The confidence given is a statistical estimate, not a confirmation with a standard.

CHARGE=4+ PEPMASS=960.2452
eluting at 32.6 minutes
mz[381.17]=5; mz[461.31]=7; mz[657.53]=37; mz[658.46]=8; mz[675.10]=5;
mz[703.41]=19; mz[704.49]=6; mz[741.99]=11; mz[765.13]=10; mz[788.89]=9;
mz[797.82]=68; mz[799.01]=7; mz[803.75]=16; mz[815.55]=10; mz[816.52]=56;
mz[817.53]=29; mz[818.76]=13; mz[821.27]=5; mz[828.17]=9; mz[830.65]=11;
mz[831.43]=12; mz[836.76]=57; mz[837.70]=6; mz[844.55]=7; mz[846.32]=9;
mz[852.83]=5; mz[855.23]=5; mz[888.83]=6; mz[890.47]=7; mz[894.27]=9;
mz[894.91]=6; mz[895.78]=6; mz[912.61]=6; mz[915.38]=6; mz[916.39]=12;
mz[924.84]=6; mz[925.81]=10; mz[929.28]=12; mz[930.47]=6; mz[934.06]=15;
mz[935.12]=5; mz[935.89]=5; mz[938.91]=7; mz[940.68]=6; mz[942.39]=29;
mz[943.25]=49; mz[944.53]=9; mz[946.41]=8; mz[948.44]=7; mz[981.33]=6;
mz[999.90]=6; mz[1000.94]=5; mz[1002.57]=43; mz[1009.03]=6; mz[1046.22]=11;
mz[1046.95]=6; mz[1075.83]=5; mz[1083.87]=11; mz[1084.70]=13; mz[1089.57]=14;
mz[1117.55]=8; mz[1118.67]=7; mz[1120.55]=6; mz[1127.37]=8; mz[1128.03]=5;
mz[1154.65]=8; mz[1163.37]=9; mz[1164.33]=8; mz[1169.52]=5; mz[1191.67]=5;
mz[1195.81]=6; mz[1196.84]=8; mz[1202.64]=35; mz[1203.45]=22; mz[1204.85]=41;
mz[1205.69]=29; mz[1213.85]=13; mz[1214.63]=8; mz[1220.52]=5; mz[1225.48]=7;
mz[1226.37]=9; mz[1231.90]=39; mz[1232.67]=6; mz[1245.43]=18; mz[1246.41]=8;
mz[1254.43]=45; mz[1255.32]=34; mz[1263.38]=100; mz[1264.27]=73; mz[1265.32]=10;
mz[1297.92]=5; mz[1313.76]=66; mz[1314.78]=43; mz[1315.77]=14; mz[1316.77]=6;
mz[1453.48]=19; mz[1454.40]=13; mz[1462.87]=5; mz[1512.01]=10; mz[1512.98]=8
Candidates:
1) FSQASVDSPRPAGEVTGTNPPAGTTVPVDSVIELQVSK (good, 90%)
Modifications: none; Molecular formula: C166H269N45O59; Theoretical neutral mass: 3836.9432 Da; Matched intensity: 41%; Bonds covered: 12 of 37; Protein: Serine/threonine-protein kinase PknB (pknB, P9WI81); Protein positions: 520-557; Measured neutral mass: 3836.952 Da
Ion assignments: b26++ (1263.38) | y12 (1313.76) | y16++ (836.76) | y7 (816.52) | b26-H2O++ (1254.43) | y9 (1002.57) | y12 isotope (1314.78) | b25-H2O++ or y24++ (1204.85) | y12++ (657.53) | y7 isotope (817.53) | b30-H2O++ (1453.48) | y6 (703.41) | b25++ (1213.85) | b22++ (1083.87) | b16++ (815.55) | b15++ (765.13) | b31++ (1512.01) | b24++ (1163.37) | y10 (1117.55) | y4 (461.31) | y10 isotope (1118.67) | b20++ (999.90) | y6 isotope (704.49)

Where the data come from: Species sampled: Mycobacterium tuberculosis variant bovis BCG. Recorded for this sample: strain: BCG; material: membrane vesicles; extract: SDS-PAGE in-gel tryptic digest. Enzyme used for proteolysis: trypsin. Instrument of acquisition: LTQ Orbitrap Velos Pro. Fragment tolerance: 0.5 m/z.